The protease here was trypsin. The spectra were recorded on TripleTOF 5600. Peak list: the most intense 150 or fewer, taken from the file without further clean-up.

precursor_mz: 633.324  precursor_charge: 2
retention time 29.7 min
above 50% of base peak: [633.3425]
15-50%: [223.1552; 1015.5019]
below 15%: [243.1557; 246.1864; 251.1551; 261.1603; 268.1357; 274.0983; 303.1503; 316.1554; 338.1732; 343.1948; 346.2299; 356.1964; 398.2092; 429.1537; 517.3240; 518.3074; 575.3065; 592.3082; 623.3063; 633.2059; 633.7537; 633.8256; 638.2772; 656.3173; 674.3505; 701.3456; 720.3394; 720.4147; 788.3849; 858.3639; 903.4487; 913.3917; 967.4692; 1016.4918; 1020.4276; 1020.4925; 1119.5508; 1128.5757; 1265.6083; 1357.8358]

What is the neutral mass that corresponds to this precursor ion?
1264.633 Da, where the mass equals 2 times (m/z − 1.00728).

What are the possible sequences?
1) HILNNPTDDVK, secure, 98%

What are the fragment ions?
246.1864 is y(2); 674.3505 is y(6); 788.3849 is y(7); 1015.5019 is y(9); 1128.5757 is y(10); 251.1551 is b(2); 1020.4925 is b(9); 1119.5508 is b(10); 343.1948 is y(3)-18; 656.3173 is y(6)-18; 346.2299 is b(3)-18; 575.3065 is b(5)-17; 223.1552 is a(2)